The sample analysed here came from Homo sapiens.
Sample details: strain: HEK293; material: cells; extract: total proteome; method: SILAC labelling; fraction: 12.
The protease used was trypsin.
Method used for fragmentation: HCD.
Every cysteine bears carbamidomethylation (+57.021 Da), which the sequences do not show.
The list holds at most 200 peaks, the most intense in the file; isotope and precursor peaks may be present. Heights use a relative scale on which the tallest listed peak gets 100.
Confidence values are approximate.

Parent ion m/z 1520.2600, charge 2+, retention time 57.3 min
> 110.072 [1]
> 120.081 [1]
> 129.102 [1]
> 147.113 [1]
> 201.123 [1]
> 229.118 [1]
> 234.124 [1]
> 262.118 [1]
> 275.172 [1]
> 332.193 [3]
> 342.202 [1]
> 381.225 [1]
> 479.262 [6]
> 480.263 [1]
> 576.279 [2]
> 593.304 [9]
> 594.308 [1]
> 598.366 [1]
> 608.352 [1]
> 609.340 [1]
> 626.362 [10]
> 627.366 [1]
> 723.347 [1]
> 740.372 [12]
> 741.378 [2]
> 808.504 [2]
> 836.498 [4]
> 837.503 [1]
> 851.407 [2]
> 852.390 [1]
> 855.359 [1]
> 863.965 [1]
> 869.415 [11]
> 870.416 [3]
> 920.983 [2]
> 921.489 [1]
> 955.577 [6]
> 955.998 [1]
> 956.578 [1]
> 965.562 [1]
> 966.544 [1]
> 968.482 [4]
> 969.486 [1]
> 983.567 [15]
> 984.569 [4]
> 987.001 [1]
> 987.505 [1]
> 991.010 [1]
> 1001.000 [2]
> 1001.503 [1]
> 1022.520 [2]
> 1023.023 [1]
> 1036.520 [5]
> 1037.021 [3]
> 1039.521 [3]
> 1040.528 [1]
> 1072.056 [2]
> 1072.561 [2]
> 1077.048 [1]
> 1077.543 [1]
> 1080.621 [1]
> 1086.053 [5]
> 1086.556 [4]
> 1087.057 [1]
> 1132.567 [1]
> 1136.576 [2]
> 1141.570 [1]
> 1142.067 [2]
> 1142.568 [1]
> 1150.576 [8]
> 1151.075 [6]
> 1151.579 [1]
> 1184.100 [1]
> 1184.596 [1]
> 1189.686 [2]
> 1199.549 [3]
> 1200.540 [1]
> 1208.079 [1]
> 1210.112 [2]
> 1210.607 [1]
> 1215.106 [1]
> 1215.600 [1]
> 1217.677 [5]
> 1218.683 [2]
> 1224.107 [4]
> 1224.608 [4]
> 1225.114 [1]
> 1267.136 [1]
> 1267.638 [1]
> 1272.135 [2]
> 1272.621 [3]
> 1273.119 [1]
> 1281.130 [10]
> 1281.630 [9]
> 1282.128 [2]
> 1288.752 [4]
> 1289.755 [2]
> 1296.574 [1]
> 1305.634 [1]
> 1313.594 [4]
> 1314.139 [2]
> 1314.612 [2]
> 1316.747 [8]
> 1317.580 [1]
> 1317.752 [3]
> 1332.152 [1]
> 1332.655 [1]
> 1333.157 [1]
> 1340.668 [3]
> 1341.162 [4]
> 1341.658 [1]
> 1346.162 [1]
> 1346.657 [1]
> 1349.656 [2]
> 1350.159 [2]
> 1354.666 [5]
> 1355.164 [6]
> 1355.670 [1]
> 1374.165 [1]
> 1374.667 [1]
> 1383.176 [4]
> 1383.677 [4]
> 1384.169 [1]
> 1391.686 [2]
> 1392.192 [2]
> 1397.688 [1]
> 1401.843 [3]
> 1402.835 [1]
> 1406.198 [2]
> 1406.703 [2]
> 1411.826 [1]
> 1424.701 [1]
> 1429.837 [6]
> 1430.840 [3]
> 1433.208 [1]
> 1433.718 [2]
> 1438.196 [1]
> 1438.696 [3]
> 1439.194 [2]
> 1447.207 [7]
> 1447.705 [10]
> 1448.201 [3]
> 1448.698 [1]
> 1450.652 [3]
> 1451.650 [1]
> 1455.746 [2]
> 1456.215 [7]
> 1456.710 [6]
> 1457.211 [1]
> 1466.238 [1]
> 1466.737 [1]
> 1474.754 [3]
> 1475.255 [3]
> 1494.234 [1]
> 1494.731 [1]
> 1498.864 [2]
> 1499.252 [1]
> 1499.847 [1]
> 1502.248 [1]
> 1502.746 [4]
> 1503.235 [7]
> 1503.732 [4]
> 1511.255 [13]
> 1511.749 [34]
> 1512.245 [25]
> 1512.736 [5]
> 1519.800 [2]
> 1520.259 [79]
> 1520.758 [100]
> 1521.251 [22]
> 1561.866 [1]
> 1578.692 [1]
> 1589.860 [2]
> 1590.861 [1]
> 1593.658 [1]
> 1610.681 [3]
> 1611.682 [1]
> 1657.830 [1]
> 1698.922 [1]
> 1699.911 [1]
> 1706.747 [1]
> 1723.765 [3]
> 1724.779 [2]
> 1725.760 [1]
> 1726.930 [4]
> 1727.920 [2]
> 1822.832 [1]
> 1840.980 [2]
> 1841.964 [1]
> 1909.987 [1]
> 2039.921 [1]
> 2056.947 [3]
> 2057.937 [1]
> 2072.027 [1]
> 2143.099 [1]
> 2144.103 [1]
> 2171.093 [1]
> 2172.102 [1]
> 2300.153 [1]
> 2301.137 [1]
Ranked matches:
#1 EVLAGRPLFPHVLCHNCAVEFNFGQK, secure
Elemental formula: C137H207N39O36S2
Calculated monoisotopic mass: 3038.5007 Da
Mass error: +1.5 ppm
Bond coverage: 23 of 25
Order not shown by the fragments: G5-R6, P7-L8
Explained peaks:
110.072 Imm-H
120.081 Imm-F
129.102 y1-H2O
147.113 y1
201.123 a2
229.118 b2
234.124 int(FN-CO)
262.118 int(FN)
275.172 y2
332.193 y3
342.202 b3
479.262 y4
480.263 y4 iso1
576.279 y5-NH3
593.304 y5
594.308 y5 iso1
598.366 a6
608.352 b6-H2O
609.340 b6-NH3
626.362 b6
627.366 b6 iso1
723.347 y6-NH3
740.372 y6
741.378 y6 iso1
808.504 a8
836.498 b8
837.503 b8 iso1
851.407 y7-H2O
852.390 y7-NH3
863.965 b15^2+
869.415 y7
870.416 y7 iso1
920.983 b16^2+
921.489 b16^2+ iso1
955.577 a9
956.578 a9 iso1
965.562 b9-H2O
966.544 b9-NH3
968.482 y8
969.486 y8 iso1
983.567 b9
984.569 b9 iso1
1001.000 b17^2+
1001.503 b17^2+ iso1
1036.520 b18^2+
1037.021 b18^2+ iso1
1039.521 y9
1040.528 y9 iso1
1077.048 b19-H2O^2+
1077.543 b19-H2O^2+ iso1
1080.621 b10
1086.053 b19^2+
1086.556 b19^2+ iso1
1087.057 b19^2+ iso2
1141.570 b20-H2O^2+
1142.067 b20-NH3^2+
1142.568 b20-NH3^2+ iso1
1150.576 b20^2+
1151.075 b20^2+ iso1
1151.579 b20^2+ iso2
1189.686 a11
1199.549 y10
1215.106 b21-H2O^2+
1215.600 b21-H2O^2+ iso1
1217.677 b11
1218.683 b11 iso1
1224.107 b21^2+
1224.608 b21^2+ iso1
1225.114 b21^2+ iso2
1272.135 b22-H2O^2+
1272.621 b22-NH3^2+
1273.119 b22-NH3^2+ iso1
1281.130 b22^2+
1281.630 b22^2+ iso1
1282.128 b22^2+ iso2
1288.752 a12
1289.755 a12 iso1
1296.574 y11-NH3
1305.634 y22-NH3^2+
1313.594 y11
1314.139 y22^2+
1316.747 b12
1317.752 b12 iso1
1346.162 b23-NH3^2+
1346.657 b23-NH3^2+ iso1
1349.656 y23^2+
1350.159 y23^2+ iso1
1354.666 b23^2+
1355.164 b23^2+ iso1
1355.670 b23^2+ iso2
1374.165 b24-H2O^2+
1374.667 b24-H2O^2+ iso1
1383.176 b24^2+
1383.677 b24^2+ iso1
1384.169 b24^2+ iso2
1397.688 y24-NH3^2+
1401.843 a13
1402.835 a13 iso1
1406.198 y24^2+
1406.703 y24^2+ iso1
1411.826 b13-H2O
1429.837 b13
1430.840 b13 iso1
1438.196 b25-H2O^2+
1438.696 b25-NH3^2+
1439.194 b25-NH3^2+ iso1
1447.207 b25^2+
1447.705 b25^2+ iso1
1448.201 b25^2+ iso2
1448.698 b25^2+ iso3
1450.652 y12
1451.650 y12 iso1
1455.746 y25^2+
1511.255 parent-H2O^2+
1511.749 parent-NH3^2+
1512.245 parent-NH3^2+ iso1
1512.736 parent-NH3^2+ iso2
1520.259 parent^2+
1520.758 parent^2+ iso1
1521.251 parent^2+ iso2
1561.866 a14
1589.860 b14
1590.861 b14 iso1
1593.658 y13-NH3
1610.681 y13
1611.682 y13 iso1
1698.922 a15
1706.747 y14-NH3
1723.765 y14
1724.779 y14 iso1
1726.930 b15
1727.920 b15 iso1
1822.832 y15
2039.921 y17-NH3
2056.947 y17
2057.937 y17 iso1
2072.027 b18
2143.099 a19
2144.103 a19 iso1
2171.093 b19
2172.102 b19 iso1
2300.153 b20
2301.137 b20 iso1